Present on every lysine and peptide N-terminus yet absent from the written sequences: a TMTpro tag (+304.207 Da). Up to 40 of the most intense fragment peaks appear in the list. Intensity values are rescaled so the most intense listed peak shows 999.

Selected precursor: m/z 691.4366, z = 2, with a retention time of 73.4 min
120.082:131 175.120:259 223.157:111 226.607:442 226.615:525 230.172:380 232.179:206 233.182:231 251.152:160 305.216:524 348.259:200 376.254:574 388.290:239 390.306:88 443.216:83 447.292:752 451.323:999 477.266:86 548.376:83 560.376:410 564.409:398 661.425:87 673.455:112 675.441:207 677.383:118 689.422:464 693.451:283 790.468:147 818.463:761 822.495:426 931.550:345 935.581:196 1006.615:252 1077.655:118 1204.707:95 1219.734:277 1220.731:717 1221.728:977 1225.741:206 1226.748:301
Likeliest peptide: AAIEELK (75%); AAIEEIK (20%)
Measured neutral mass: 1380.859 Da
Annotated peaks (best match): 451.323 = y1, 564.409 = y2, 693.451 = y3, 822.495 = y4, 935.581 = y5, 1006.615 = y6, 376.254 = b1, 447.292 = b2, 560.376 = b3, 689.422 = b4, 818.463 = b5, 931.550 = b6, 675.441 = y3-H2O, 348.259 = a1, 661.425 = a4, 790.468 = a5, 443.216 = internal-AIEE, 305.216 = cleaved tag

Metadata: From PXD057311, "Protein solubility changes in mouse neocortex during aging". The sample originates from Mus musculus. The sample: run type: fraction series; material: neocortex; fraction: basic pH fraction 64. Protease: trypsin. The mass spectrometer used was Orbitrap Exploris 480, with HCD as the fragmentation method.